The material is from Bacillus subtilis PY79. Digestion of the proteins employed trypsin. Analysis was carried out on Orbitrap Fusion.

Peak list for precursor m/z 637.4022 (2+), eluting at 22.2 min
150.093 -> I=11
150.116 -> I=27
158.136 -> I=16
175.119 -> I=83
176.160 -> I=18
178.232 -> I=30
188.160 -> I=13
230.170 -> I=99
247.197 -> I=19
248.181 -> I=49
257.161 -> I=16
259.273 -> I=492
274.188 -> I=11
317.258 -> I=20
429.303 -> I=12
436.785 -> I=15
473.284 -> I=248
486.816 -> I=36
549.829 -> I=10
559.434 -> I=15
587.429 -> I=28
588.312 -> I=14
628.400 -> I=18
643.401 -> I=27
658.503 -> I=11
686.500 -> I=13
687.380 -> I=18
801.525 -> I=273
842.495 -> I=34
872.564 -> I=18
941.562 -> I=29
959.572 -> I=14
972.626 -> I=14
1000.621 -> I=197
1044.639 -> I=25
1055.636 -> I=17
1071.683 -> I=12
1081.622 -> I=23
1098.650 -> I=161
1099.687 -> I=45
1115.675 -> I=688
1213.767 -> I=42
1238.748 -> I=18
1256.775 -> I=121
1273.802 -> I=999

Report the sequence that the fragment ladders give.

In neutral form, the 2+ precursor at m/z 637.4022 has a mass of 1272.790 Da.

Reading from the C-terminal end, the y series starts at water plus a proton (19.018):
y1 175.119: +156.101 = R
y2 274.188: +99.069 = V
y4 473.284: +199.096 = a gap that could be A + Q
y5 588.312: +115.028 = maybe D
y6 687.380: +99.068 = V
Last y ion to MH+: 586.42 = K(+229.16) with the terminal +229.16

b ladder from the N-terminus, baseline proton = 1.007:
b1 587.429: +586.422 = K(+229.16) with the terminal +229.16
b2 686.500: +99.071 = V
b3 801.525: +115.025 = maybe D
b4 872.564: +71.039 = A
b5 1000.621: +128.057 = Q
b6 1099.687: +99.066 = V
Last b -> MH+ - H2O (whole peptide): 156.10 = R

Partial sequence: (tmt)-K(tmt)V(115.025 Da)AQVR.

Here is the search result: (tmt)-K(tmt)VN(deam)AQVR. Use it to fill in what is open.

N(deam) weighs 115.027, for the gap of 115.025.
Whole peptide: calculated 1272.792 Da, measured 1272.790.

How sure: secure
Annotation: [(175.12, "y1"), (230.17, "whole tag"), (257.16, "y2-NH3"), (274.19, "y2"), (436.79, "b4++"), (473.28, "y4"), (559.43, "a1"), (587.43, "b1"), (588.31, "y5"), (628.40, "precursor-H2O++"), (658.50, "a2"), (686.50, "b2"), (687.38, "y6"), (801.53, "b3"), (872.56, "b4"), (972.63, "a5"), (1000.62, "b5"), (1099.69, "b6"), (1273.80, "precursor")]